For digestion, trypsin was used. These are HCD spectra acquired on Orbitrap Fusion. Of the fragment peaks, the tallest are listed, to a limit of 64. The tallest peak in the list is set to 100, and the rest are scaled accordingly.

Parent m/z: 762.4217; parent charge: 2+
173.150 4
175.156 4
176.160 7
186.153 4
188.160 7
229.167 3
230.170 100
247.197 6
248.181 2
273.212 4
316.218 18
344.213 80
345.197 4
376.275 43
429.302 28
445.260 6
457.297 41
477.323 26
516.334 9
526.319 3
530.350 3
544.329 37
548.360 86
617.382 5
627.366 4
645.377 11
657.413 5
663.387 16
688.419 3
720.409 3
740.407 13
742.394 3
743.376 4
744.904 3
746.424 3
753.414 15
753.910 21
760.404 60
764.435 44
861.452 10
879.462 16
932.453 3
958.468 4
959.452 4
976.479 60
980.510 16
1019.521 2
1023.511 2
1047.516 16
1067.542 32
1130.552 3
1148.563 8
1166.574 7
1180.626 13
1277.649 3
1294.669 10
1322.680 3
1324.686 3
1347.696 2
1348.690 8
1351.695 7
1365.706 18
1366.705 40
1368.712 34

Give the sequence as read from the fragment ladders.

Neutral mass 1522.829 Da (precursor m/z 762.4217, 2+).

Reading from the C-terminal end, the y series starts at water plus a proton (19.018):
y1 376.275: +357.257 = K(+229.16)
y2 477.323: +101.048 = T
y3 548.360: +71.037 = A
y4 663.387: +115.027 = D
y5 764.435: +101.048 = T
y6 879.462: +115.027 = D
y7 980.510: +101.048 = T
y8 1067.542: +87.032 = S
y9 1180.626: +113.084 = L/I
Step from the final y ion to the whole peptide (MH+): 343.21 = N with the terminal +229.16

b series | from N-terminus | start H+ (1.007):
b1 344.213: +343.206 = N with the terminal +229.16
b2 457.297: +113.084 = L/I
b3 544.329: +87.032 = S
b4 645.377: +101.048 = T
b5 760.404: +115.027 = D
b6 861.452: +101.048 = T
b7 976.479: +115.027 = D
b8 1047.516: +71.037 = A
b9 1148.563: +101.047 = T
Whole peptide (MH+, less water) minus the last b ion: 357.26 = K(+229.16)

With a calculated mass of 1522.824 Da, [TMT6plex]-NLSTDTDATK[TMT6plex] is the matched peptide. The ladders do not distinguish L from I.

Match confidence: near certain
Peak identities: 230.170 (cleaved tag); 316.218 (a1); 344.213 (b1); 376.275 (y1); 429.302 (a2); 457.297 (b2); 477.323 (y2); 516.334 (a3); 526.319 (b3-H2O); 530.350 (y3-H2O); 544.329 (b3); 548.360 (y3); 617.382 (a4); 627.366 (b4-H2O); 645.377 (b4); 663.387 (y4); 742.394 (b5-H2O); 743.376 (b5-NH3); 746.424 (y5-H2O); 753.414 (parent-H2O(2+)); 753.910 (parent-NH3(2+)); 760.404 (b5); 764.435 (y5); 861.452 (b6); 879.462 (y6); 958.468 (b7-H2O); 959.452 (b7-NH3); 976.479 (b7); 980.510 (y7); 1019.521 (a8); 1047.516 (b8); 1067.542 (y8); 1130.552 (b9-H2O); 1148.563 (b9); 1180.626 (y9)